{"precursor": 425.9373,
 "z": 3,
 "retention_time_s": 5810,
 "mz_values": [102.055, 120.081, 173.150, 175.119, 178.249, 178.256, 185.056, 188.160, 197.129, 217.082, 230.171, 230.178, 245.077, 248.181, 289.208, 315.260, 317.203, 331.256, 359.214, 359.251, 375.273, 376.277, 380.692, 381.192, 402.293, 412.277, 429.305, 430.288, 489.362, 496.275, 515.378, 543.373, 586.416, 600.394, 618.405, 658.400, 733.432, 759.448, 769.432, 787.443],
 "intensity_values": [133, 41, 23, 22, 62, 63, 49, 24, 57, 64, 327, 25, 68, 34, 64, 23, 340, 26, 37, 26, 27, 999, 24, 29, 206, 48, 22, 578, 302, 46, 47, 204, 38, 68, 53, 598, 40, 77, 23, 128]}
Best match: [TMT6plex]-SLLDELK[TMT6plex]
Certainty: high, 99%
Other contenders: none
Molecular formula: C52[13C]8H104N10[15N]2O17; Share of listed intensity explained: 87%; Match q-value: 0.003
Fragment ions:
y1 +K[TMT6plex]	376.277
y2 +L	489.362
y3 +E	618.405
y4 +D	733.432
b1 +[TMT6plex]-S	317.203
b2 +L	430.288
b3 +L	543.373
b4 +D	658.400
b5 +E	787.443
y1-NH3	359.251
y3-H2O	600.394
b2-H2O	412.277
b5-H2O	769.432
a1	289.208
a2	402.293
a3	515.378
a5	759.448
int DE-CO	217.082
int DE	245.077
immonium E	102.055
cleaved tag	230.171

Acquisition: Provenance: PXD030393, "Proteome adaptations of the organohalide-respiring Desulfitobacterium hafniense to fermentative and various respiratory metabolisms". Material from Desulfitobacterium hafniense DCB-2 was analysed. Experimental condition: strain: DCB-2; material: cells; extract: OFF-Gel peptide fraction; fraction: 02. The sample was digested using trypsin. For these measurements the instrument was Orbitrap Fusion Lumos and fragmentation was done by HCD.